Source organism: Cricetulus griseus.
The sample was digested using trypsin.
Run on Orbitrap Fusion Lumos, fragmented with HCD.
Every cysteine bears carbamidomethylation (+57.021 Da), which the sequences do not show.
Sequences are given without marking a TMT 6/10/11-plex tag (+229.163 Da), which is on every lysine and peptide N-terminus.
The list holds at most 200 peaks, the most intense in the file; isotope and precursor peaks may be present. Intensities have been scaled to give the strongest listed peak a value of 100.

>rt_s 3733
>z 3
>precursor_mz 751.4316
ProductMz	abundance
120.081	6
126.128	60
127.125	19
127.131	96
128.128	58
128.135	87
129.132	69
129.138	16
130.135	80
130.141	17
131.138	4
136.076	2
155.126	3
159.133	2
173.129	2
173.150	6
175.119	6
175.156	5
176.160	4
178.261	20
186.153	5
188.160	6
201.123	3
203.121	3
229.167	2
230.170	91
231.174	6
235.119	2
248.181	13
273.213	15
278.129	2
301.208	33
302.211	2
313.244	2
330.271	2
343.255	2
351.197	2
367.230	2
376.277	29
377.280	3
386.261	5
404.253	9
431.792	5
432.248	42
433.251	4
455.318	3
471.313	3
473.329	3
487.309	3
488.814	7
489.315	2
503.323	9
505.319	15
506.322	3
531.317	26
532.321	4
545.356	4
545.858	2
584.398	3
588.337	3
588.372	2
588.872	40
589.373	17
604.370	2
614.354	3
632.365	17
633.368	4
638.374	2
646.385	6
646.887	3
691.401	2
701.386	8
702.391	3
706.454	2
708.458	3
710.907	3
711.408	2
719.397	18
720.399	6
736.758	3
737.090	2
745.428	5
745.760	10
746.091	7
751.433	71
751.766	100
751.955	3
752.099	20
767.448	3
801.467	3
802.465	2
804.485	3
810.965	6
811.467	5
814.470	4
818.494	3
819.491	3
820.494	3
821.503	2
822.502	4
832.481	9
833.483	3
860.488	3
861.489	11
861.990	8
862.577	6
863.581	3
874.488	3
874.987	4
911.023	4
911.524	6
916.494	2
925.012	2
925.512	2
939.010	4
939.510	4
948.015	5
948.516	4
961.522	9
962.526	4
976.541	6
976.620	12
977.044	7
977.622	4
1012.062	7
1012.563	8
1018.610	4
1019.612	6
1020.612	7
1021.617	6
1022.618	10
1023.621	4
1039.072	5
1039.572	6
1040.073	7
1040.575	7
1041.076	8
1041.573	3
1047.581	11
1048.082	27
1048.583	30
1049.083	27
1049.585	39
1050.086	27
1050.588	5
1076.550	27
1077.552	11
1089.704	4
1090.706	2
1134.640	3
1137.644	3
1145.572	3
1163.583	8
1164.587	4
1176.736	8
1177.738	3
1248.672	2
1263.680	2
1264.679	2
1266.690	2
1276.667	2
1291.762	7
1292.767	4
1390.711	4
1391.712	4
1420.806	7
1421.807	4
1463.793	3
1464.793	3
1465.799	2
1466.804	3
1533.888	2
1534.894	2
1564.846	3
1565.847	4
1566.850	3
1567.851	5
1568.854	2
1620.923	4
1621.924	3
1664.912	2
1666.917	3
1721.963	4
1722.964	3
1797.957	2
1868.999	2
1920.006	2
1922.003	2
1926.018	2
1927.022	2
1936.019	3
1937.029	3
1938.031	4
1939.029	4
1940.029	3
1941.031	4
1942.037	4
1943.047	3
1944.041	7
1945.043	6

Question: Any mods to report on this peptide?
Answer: No modification to report.

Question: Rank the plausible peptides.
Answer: AMVTSLEDSLNKEK, 0.99

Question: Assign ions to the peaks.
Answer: 126.13 is reporter ion | 127.13 is reporter ion | 127.13 is reporter ion | 128.13 is reporter ion | 128.14 is reporter ion | 129.13 is reporter ion | 129.14 is reporter ion | 130.14 is reporter ion | 130.14 is reporter ion | 131.14 is reporter ion | 173.13 is internal VT-CO | 201.12 is internal VT | 230.17 is intact tag | 231.17 is intact tag isotope | 273.21 is a1 | 301.21 is b1 | 302.21 is b1 isotope | 376.28 is y1 | 377.28 is y1 isotope | 404.25 is a2 | 431.79 is y3++ | 432.25 is b2 | 433.25 is b2 isotope | 487.31 is y2-H2O | 488.81 is y4++ | 489.32 is y4++ isotope | 503.32 is a3 | 505.32 is y2 | 506.32 is y2 isotope | 531.32 is b3 | 532.32 is b3 isotope | 545.36 is y5++ | 545.86 is y5++ isotope | 588.87 is y6++ | 589.37 is y6++ isotope | 604.37 is a4 | 614.35 is b4-H2O | 632.37 is b4 | 633.37 is b4 isotope | 646.39 is y7++ | 646.89 is y7++ isotope | 691.40 is a5 | 701.39 is b5-H2O | 702.39 is b5-H2O isotope | 710.91 is y8++ | 711.41 is y8++ isotope | 719.40 is b5 | 720.40 is b5 isotope | 745.43 is parent-H2O+++ | 745.76 is parent-NH3+++ | 746.09 is parent-NH3+++ isotope | 751.43 is parent+++ | 751.77 is parent+++ isotope | 752.10 is parent+++ 2nd isotope | 767.45 is y9++ | 804.49 is a6 | 810.97 is y10++ | 811.47 is y10++ isotope | 814.47 is b6-H2O | 832.48 is b6 | 833.48 is b6 isotope | 861.49 is y11++ | 861.99 is y11++ isotope | 862.58 is y3 | 863.58 is y3 isotope | 874.49 is b12++ | 874.99 is b12++ isotope | 911.02 is y12++ | 911.52 is y12++ isotope | 939.01 is b13++ | 939.51 is b13++ isotope | 961.52 is b7 | 962.53 is b7 isotope | 976.54 is y13++ | 976.62 is y4 | 977.04 is y13++ isotope | 977.62 is y4 isotope | 1076.55 is b8 | 1077.55 is b8 isotope | 1089.70 is y5 | 1090.71 is y5 isotope | 1145.57 is b9-H2O | 1163.58 is b9 | 1164.59 is b9 isotope | 1176.74 is y6 | 1177.74 is y6 isotope | 1248.67 is a10 | 1276.67 is b10 | 1291.76 is y7 | 1292.77 is y7 isotope | 1390.71 is b11 | 1391.71 is b11 isotope | 1420.81 is y8 | 1421.81 is y8 isotope | 1533.89 is y9 | 1534.89 is y9 isotope | 1620.92 is y10 | 1621.92 is y10 isotope | 1721.96 is y11 | 1722.96 is y11 isotope

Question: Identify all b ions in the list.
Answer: b1, b2, b3, b4, b5, b6, b7, b8, b9, b10, b11, b12 and b13.

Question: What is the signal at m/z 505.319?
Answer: m/z 505.319: y2, the last 2 residues (EK), charge 1+.